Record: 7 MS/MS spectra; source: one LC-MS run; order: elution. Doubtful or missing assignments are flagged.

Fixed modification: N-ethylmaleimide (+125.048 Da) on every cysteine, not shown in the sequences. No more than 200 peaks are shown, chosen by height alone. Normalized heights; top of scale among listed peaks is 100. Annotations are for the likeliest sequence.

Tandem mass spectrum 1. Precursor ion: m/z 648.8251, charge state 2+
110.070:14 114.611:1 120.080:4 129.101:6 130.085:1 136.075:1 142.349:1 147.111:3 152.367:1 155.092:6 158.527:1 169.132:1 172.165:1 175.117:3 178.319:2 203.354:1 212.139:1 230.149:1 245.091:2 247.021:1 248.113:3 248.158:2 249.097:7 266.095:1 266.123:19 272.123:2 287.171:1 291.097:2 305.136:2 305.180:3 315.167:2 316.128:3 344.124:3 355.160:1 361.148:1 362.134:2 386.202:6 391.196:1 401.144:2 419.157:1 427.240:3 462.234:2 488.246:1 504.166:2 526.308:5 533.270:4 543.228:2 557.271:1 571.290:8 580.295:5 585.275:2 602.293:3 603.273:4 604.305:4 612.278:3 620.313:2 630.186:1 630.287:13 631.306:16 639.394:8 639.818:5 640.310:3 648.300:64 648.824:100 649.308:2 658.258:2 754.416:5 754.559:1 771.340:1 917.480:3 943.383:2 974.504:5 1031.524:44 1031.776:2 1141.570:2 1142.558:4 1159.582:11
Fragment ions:
175.117  y1+
427.240  y3+
526.308  y4+
639.394  y5+
754.416  y6+
917.480  y7+
974.504  y8+
1031.524  y9+
1159.582  y10+
580.295  y10++
266.123  b2+
543.228  b5+
658.258  b6+
771.340  b7+
1141.570  y10-H2O+
1142.558  y10-NH3+
571.290  y10-H2O++
248.113  b2-H2O+
249.097  b2-NH3+
305.136  b3-H2O+
639.818  precursor-H2O++
640.310  precursor-NH3++
648.824  precursor++
110.070  imm. H
136.075  imm. Y
Candidates, best first: {"HQGGYDIVH[Oxidation]VR": "75%", "something unlisted": "25%"}
Measured neutral mass: 1295.636 Da

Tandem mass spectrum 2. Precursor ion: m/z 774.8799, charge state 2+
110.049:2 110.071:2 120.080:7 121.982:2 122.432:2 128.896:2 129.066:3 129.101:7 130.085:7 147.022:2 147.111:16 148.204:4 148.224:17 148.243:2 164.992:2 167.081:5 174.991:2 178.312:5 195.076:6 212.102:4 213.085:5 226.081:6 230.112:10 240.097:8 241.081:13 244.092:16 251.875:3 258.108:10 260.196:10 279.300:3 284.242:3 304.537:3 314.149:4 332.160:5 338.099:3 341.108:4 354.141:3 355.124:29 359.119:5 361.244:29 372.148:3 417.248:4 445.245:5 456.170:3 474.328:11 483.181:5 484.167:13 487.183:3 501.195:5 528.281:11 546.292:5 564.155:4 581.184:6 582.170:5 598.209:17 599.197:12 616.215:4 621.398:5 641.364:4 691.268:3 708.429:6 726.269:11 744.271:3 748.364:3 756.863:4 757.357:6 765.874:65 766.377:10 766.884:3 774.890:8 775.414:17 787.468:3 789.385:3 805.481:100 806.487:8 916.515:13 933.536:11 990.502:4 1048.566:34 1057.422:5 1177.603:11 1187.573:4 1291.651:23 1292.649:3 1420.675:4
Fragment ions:
147.111  y1+
260.196  y2+
361.244  y3+
474.328  y4+
621.398  y5+
708.429  y6+
805.481  y7+
933.536  y8+
1048.566  y9+
1177.603  y10+
1291.651  y11+
1420.675  y12+
258.108  b2+
372.148  b3+
501.195  b4+
616.215  b5+
744.271  b6+
129.101  y1-H2O+
130.085  y1-NH3+
787.468  y7-H2O+
916.515  y8-NH3+
240.097  b2-H2O+
241.081  b2-NH3+
354.141  b3-H2O+
355.124  b3-NH3+
483.181  b4-H2O+
484.167  b4-NH3+
598.209  b5-H2O+
599.197  b5-NH3+
726.269  b6-H2O+
1057.422  b9-H2O+
230.112  a2+
765.874  precursor-H2O++
244.092  int. Q[Deamidated]N
314.149  int. PSF-H2O
332.160  int. PSF
341.108  int. NED-H2O
359.119  int. NED
445.245  int. PSFI
546.292  int. PSFIT
120.080  imm. F
766.377  precursor-H2O++ M+1
766.884  precursor-H2O++ M+2
806.487  y7+ M+1
1292.649  y11+ M+1
Candidates, best first: {"QQ[Deamidated]NEDQPSFITIK": "95%"}
Matched intensity: 76% | Measured neutral mass: 1547.745 Da

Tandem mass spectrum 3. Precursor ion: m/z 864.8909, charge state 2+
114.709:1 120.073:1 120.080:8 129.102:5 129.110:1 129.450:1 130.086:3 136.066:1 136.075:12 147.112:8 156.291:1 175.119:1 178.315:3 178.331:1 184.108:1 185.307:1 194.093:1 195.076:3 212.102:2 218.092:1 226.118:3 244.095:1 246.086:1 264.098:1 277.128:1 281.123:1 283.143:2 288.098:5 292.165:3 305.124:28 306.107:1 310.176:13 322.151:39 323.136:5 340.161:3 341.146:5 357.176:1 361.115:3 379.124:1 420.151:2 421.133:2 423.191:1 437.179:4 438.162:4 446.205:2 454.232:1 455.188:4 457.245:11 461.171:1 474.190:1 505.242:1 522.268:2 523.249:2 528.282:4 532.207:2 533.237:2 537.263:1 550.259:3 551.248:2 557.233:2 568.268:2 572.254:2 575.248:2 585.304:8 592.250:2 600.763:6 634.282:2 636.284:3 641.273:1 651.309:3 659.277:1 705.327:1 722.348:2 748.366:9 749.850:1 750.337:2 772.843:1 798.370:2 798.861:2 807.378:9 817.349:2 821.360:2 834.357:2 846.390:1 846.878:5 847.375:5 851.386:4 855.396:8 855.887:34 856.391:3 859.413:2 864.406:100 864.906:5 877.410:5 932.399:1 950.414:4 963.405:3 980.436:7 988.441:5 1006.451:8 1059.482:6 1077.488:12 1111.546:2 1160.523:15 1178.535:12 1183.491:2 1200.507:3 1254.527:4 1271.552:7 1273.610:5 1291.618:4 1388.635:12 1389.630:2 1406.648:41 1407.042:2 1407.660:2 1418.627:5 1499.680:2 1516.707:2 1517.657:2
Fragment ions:
147.112  y1+
310.176  y2+
457.245  y3+
528.282  y4+
585.304  y5+
748.366  y6+
877.410  y7+
1006.451  y8+
1077.488  y9+
1178.535  y10+
1291.618  y11+
1406.648  y12+
212.102  b2+
323.136  b3+
438.162  b4+
551.248  b5+
129.102  y1-H2O+
130.086  y1-NH3+
292.165  y2-H2O+
988.441  y8-H2O+
1059.482  y9-H2O+
1160.523  y10-H2O+
1273.610  y11-H2O+
1388.635  y12-H2O+
1499.680  y13-H2O+
750.337  y13-H2O++
798.861  y14-H2O++
194.093  b2-H2O+
195.076  b2-NH3+
305.124  b3-H2O+
306.107  b3-NH3+
420.151  b4-H2O+
421.133  b4-NH3+
533.237  b5-H2O+
634.282  b6-H2O+
705.327  b7-H2O+
834.357  b8-H2O+
963.405  b9-H2O+
1183.491  b11-H2O+
1254.527  b12-H2O+
184.108  a2+
523.249  a5+
855.887  precursor-H2O++
120.080  imm. F
136.075  imm. Y
856.391  precursor-H2O++ M+1
1389.630  y12-H2O+ M+1
1407.660  y12+ M+1
Candidates, best first: {"NPQ[Ammonia-loss]DITAEEYGAFYK": "60%", "N[Ammonia-loss]PQDITAEEYGAFYK": "10%", "something unlisted": "30%"}
Measured neutral mass: 1727.767 Da

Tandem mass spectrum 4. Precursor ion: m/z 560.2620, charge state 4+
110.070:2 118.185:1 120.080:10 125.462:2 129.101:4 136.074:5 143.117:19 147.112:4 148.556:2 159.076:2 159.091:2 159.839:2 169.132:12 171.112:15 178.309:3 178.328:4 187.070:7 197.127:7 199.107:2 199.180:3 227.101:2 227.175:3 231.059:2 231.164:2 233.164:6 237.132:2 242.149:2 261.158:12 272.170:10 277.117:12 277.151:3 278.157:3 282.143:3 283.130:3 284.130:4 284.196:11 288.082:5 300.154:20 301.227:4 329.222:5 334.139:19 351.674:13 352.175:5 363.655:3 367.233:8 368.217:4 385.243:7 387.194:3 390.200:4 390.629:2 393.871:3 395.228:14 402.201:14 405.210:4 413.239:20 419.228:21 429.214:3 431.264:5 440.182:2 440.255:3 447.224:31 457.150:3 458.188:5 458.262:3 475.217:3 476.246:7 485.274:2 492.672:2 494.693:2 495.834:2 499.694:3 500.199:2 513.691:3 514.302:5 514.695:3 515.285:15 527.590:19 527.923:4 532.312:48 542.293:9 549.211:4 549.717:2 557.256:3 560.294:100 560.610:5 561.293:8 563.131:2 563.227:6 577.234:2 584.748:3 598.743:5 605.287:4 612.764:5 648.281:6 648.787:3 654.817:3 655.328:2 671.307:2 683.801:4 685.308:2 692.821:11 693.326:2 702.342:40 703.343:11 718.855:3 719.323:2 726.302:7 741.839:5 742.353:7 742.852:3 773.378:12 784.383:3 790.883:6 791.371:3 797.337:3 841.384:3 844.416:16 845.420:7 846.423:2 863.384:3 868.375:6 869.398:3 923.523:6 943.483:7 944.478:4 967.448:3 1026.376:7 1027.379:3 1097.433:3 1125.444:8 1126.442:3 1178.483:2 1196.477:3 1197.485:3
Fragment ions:
147.112  y1+
261.158  y2+
405.210  y4+
476.246  y5+
605.287  y6+
702.342  y7+
351.674  y7++
773.378  y8+
387.194  y8++
844.416  y9+
943.483  y10+
654.817  y13++
718.855  y14++
784.383  y15++
841.384  y16++
171.112  b2+
458.188  b5+
557.256  b6+
671.307  b7+
1196.477  b11+
129.101  y1-H2O+
685.308  y7-NH3+
440.182  b5-H2O+
1178.483  b11-H2O+
143.117  a2+
242.149  int. VAA
288.082  int. DDG
352.175  y7++ M+1
703.343  y7+ M+1
845.420  y9+ M+1
846.423  y9+ M+2
944.478  y10+ M+1
1197.485  b11+ M+1
Candidates, best first: {"VADDGVNMQELVVAAPEAGSNK with an aluminium ion in place of three protons (+23.958 Da) (unlocalised)": "90%"}
Protein's organism: Rhodotorula toruloides | Measured neutral mass: 2237.019 Da

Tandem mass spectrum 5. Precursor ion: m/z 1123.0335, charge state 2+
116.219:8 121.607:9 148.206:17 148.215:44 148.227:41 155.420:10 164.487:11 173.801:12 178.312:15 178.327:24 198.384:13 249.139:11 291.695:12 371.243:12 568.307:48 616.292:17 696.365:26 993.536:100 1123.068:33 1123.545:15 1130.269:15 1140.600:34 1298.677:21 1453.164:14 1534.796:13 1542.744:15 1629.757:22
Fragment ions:
568.307  y6+
696.365  y8+
993.536  y11+
1140.600  y12+
1298.677  y14+
1542.744  y16+
1629.757  y17+
616.292  b6+
Candidates, best first: {"SSQVDVSDESAFPSLGAPVAN[Ammonia-loss]GK": "35%", "something unlisted": "65%"}
Measured neutral mass: 2244.052 Da

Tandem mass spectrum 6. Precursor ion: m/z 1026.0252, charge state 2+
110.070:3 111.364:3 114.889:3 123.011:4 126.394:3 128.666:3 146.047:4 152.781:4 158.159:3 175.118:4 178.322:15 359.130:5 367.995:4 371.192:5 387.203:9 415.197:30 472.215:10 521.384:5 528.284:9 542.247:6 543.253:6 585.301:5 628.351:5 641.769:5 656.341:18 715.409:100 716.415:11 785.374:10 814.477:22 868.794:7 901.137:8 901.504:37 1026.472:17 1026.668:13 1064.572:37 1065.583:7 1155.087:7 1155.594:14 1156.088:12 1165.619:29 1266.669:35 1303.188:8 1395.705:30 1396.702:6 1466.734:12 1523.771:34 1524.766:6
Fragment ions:
175.118  y1+
715.409  y7+
814.477  y8+
901.504  y9+
1064.572  y10+
1165.619  y11+
1266.669  y12+
1395.705  y13+
1466.734  y14+
1523.771  y15+
415.197  b4+
528.284  b5+
585.301  b6+
656.341  b7+
785.374  b8+
387.203  a4+
371.192  int. LGAE
716.415  y7+ M+1
1065.583  y10+ M+1
1396.702  y13+ M+1
1524.766  y15+ M+1
Candidates, best first: {"D[Dehydrated]GFLLGAETTYSVPTGAITR": "85%", "something unlisted": "15%"}
Matched intensity: 72% | Measured neutral mass: 2050.036 Da

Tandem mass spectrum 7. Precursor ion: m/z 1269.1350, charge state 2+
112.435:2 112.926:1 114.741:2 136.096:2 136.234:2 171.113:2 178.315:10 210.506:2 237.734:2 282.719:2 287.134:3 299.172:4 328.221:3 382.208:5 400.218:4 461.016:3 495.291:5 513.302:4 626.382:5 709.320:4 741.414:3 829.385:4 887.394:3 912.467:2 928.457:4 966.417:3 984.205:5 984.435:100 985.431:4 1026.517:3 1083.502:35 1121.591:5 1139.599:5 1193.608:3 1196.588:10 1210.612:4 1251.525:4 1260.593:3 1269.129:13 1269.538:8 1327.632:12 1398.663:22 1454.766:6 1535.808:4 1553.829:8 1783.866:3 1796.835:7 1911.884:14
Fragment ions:
887.394  y8+
984.435  y9+
1083.502  y10+
1196.588  y11+
1327.632  y12+
1398.663  y13+
1796.835  y17+
1911.884  y18+
171.113  b2+
299.172  b3+
400.218  b4+
513.302  b5+
626.382  b6+
741.414  b7+
912.467  b9+
1026.517  b10+
1139.599  b11+
1454.766  b14+
1553.829  b15+
966.417  y9-H2O+
382.208  b4-H2O+
495.291  b5-H2O+
1121.591  b11-H2O+
1193.608  b12-NH3+
1535.808  b15-H2O+
1269.129  precursor++
287.134  int. GQT
328.221  int. TLL
985.431  y9+ M+1
Candidates, best first: {"LGQTLLN[Deamidated]GNNIAMIVPGRGPEDEQ": "99%"}
Matched intensity: 82% | Protein's organism: Rhodotorula toruloides | Measured neutral mass: 2536.255 Da

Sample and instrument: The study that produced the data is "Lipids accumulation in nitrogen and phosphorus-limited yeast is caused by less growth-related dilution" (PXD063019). Species in the dataset: Yarrowia lipolytica and Rhodotorula toruloides. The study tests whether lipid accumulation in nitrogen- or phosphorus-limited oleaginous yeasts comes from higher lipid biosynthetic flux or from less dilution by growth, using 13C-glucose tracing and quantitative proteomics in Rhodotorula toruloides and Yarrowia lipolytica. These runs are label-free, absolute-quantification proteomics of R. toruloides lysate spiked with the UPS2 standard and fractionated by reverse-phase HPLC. Sample details: strain: IFO0880; material: cells; method: label-free data-dependent acquisition, Orbitrap Fusion Lumos. Peptides were generated by digestion with trypsin. The experiment used HCD for fragmentation.